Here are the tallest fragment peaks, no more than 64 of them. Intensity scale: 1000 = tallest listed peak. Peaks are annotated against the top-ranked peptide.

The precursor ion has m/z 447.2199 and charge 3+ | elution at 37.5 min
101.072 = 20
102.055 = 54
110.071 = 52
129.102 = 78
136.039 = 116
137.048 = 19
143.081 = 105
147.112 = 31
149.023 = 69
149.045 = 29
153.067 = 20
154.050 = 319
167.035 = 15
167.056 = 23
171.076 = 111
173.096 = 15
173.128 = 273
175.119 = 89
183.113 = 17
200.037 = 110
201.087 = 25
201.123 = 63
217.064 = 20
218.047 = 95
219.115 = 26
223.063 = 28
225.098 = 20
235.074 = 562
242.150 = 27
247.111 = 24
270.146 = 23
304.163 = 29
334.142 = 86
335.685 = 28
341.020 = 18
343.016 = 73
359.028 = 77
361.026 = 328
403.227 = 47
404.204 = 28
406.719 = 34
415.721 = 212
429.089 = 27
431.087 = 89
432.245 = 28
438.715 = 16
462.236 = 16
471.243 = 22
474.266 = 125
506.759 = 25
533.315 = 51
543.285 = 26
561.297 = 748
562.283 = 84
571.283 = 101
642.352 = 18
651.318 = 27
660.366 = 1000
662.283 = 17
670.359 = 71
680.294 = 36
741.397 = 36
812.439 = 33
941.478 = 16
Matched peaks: imm E = 102.055 | imm H = 110.071 | y1-H2O = 129.102 | y1 = 147.112 | b2 = 225.098 | y4 = 432.245 | y5-H2O = 543.285 | y5 = 561.297 | y6-H2O = 642.352 | y6 = 660.366 | b7-H2O = 662.283 | b7 = 680.294
Assignment: SHPAGTEVEGEVK
Confidence: highly likely, 90%
Modifications: none | Calculated monoisotopic mass: 1338.6416 Da | Error: -2.7 ppm | Explained intensity: 35% | Backbone bonds with an ion: 5 of 12

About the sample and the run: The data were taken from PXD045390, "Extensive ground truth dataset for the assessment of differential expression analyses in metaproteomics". The digesting enzyme was trypsin. Instrument: Orbitrap Exploris 480 (fragmentation by HCD).